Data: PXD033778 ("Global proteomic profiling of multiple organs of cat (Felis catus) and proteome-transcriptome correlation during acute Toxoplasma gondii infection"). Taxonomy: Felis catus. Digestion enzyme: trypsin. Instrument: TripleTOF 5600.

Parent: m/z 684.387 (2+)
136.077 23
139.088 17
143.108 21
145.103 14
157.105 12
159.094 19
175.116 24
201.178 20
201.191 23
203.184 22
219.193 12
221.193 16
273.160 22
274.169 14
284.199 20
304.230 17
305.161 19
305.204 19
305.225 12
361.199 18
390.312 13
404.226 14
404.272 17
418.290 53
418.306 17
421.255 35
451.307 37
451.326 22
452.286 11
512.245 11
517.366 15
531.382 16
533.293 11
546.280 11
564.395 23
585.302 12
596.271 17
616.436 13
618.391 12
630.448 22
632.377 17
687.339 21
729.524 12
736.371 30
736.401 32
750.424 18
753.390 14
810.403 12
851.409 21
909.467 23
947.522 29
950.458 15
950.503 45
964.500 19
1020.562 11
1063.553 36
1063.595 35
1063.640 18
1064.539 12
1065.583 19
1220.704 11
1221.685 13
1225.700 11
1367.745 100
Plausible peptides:
1. (itraq8)-IVDISDVFR	highly likely
Modified residues: an iTRAQ 8-plex tag on the N-terminus | Calculated mass: 1366.7763 Da | Explained intensity: 23% | Bond coverage: 5 of 8 | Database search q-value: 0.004 | Protein: Aminoacyl-transfer RNA synthetases class-II family profile domain-containing protein (DARS2, A0ABI7WC23) | Position in protein: 340-348 | Organism: Felis catus | Precursor neutral mass: 1366.759 Da | Residues whose order the peaks leave open: I4-D6, V7-F8
Fragment matches: {"418.290": "b1", "950.503": "y8", "421.255": "y3", "736.401": "y6", "947.522": "b6", "175.116": "y1", "851.409": "y7", "305.161": "y2-NH3", "632.377": "b3", "517.366": "b2", "404.226": "y3-NH3"}